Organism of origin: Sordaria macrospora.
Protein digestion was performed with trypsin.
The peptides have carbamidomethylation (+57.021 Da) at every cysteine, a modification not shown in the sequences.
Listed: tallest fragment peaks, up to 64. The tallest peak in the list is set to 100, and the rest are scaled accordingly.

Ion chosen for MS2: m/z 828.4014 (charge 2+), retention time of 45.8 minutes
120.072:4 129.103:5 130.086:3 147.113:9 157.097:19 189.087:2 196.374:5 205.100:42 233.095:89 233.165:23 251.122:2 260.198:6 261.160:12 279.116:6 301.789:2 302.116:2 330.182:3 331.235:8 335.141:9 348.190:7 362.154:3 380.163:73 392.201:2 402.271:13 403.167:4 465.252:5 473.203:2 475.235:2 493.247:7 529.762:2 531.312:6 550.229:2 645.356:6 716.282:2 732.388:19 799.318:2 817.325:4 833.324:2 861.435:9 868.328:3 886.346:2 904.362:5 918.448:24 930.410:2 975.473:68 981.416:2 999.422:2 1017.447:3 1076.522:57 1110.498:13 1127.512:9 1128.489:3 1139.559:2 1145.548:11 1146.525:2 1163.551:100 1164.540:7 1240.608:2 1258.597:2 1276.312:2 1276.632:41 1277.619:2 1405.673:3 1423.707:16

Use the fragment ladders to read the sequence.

The precursor m/z of 828.4014 at charge 2+ translates to a neutral mass of 1654.788 Da.

y series, read from the C-terminus, starting from water plus a proton (19.018):
y1 147.113: +128.095 = K
y2 260.198: +113.085 = L/I
y3 331.235: +71.037 = A
y4 402.271: +71.036 = A
y5 531.312: +129.041 = E
y6 645.356: +114.044 = N
y7 732.388: +87.032 = S
y8 861.435: +129.047 = E
y9 918.448: +57.013 = G
y10 975.473: +57.025 = G
y11 1076.522: +101.049 = T
y12 1163.551: +87.029 = S
y13 1276.632: +113.081 = L/I
y14 1423.707: +147.075 = F
What is left from the last y ion to MH+: 232.09 = a gap that may be M + T (this step gives no order)

b series read N-terminus first; origin at a proton (1.007):
b2 233.095: +232.088 = a gap that may be M + T (this step gives no order)
b3 380.163: +147.068 = F
b4 493.247: +113.084 = L/I

Reading, N- to C-terminus: [232.088 Da]FLSTGGESNEAALK (unresolved stretches are given as masses). Any L could be I.

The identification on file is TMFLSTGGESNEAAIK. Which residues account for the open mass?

232.088 Da is TM, whose residues add up to 232.088.
The whole peptide comes to 1654.787 Da, against 1654.788 measured.

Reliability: near certain
Fragment matches: {"129.10": "y1-H2O", "130.09": "y1-NH3", "147.11": "y1", "189.09": "internal-ST", "205.10": "a2", "233.10": "b2", "233.17": "internal-FL-CO", "251.12": "internal-MF-CO", "260.20": "y2", "261.16": "internal-FL", "279.12": "internal-MF", "330.18": "internal-FLS-H2O", "331.24": "y3", "348.19": "internal-FLS", "362.15": "b3-H2O", "380.16": "b3", "392.20": "internal-MFL", "402.27": "y4", "465.25": "a4", "475.24": "b4-H2O", "493.25": "b4", "529.76": "y11-H2O 2+", "531.31": "y5", "645.36": "y6", "732.39": "y7", "861.44": "y8", "918.45": "y9", "975.47": "y10", "1076.52": "y11", "1145.55": "y12-H2O", "1146.53": "y12-NH3", "1163.55": "y12", "1276.63": "y13", "1423.71": "y14"}